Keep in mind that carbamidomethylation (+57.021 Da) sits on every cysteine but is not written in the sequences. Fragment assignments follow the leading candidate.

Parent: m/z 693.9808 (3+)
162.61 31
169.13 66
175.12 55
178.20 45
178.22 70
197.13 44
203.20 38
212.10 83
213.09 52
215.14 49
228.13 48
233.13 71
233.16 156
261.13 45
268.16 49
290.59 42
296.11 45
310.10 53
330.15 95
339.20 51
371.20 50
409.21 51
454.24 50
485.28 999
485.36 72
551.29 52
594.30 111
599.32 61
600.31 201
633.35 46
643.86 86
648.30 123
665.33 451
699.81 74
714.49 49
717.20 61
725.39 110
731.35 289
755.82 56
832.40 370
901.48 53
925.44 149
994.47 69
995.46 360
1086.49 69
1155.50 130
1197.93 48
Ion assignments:
* 175.12 = y(1)
* 485.28 = y(4)
* 600.31 = y(5)
* 731.35 = y(6)
* 832.40 = y(7)
* 995.46 = y(8)
* 1155.50 = y(9)
* 212.10 = b(2)
* 594.30 = b(6)
* 665.33 = b(7)
* 925.44 = b(9)
* 310.10 = b(3)-NH3
* 648.30 = b(7)-NH3
* 169.13 = internal-PV-CO
* 197.13 = internal-PV
* 213.09 = internal-PD
* 233.13 = internal-PY-CO
* 261.13 = internal-PY
* 268.16 = internal-PVA
* 339.20 = internal-PVAA
* 409.21 = internal-PDPV
* 599.32 = internal-PVAAPY
Assignment: NPDPVAAPYCYTMDPNVR
Match probability: 99%
Modifications: only the fixed ones | Formula: C90H134N24O29S2 | Matched intensity: 71%

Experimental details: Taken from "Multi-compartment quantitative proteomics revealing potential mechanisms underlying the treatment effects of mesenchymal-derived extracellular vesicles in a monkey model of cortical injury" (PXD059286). Organism(s): Macaca mulatta. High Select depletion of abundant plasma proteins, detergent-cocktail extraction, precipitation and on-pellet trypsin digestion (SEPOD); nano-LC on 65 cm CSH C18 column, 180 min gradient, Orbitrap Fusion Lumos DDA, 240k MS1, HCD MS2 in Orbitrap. Sample conditions: material: depleted plasma; health: cortical injury of primary motor cortex; time: 14 days after injury (before second infusion). Digest: trypsin. Peptides were fragmented with HCD and the spectra were recorded on Orbitrap Fusion Lumos.